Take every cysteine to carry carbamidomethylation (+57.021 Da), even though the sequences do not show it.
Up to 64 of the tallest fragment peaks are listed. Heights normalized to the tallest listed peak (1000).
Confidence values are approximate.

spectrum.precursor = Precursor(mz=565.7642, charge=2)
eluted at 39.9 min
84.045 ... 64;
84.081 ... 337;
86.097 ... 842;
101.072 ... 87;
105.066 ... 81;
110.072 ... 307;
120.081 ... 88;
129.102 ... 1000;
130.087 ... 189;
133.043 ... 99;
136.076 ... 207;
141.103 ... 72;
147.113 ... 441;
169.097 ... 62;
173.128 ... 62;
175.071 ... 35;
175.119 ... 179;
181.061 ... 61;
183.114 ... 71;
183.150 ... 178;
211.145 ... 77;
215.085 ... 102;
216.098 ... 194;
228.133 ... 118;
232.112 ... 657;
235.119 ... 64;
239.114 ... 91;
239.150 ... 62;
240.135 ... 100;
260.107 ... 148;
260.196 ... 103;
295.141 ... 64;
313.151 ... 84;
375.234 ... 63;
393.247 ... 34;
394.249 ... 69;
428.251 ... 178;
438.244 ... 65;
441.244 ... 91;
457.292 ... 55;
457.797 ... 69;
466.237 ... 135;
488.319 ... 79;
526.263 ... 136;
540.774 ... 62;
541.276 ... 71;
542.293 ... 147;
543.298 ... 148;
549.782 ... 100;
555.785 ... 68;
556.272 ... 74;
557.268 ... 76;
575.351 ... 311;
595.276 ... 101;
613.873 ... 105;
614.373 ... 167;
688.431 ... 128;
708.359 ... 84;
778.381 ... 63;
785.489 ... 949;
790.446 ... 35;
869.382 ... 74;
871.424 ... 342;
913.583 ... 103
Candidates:
  CVYLQ(+0.98)TSMK [99%]
Species: Homo sapiens
Order not fixed by the main ion series: C1-V2, T6-M8
Fragment assignments: 129.102 y1-H2O; 86.097 imm(L/I); 232.112 a2; 147.113 y1; 871.424 y7; 84.081 imm(K-NH3); 136.076 imm(Y); 130.087 y1-NH3; 260.107 b2; 466.237 y4; 595.276 y5; 133.043 a1; 708.359 y6

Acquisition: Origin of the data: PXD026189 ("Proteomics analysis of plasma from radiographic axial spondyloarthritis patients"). Sample: Homo sapiens. Conditions of this sample: material: depleted plasma; treatment: adalimumab; clinical group: axial spondyloarthritis, responder. The enzyme used for digestion was trypsin. The measurements were made on Q Exactive HF.